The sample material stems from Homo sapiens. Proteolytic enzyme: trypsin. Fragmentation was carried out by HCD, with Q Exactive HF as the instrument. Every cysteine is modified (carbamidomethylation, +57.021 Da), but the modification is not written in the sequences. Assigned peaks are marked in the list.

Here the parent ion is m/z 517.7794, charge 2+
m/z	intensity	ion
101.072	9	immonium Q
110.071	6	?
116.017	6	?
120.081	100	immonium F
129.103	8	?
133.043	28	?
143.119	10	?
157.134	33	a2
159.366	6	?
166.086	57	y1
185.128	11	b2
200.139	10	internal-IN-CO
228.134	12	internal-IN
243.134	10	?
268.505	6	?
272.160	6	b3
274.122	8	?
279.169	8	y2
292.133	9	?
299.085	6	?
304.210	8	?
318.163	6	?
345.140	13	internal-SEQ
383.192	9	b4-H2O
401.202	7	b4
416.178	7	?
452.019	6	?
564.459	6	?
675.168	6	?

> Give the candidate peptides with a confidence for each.
ALSEQINIF, probability 99%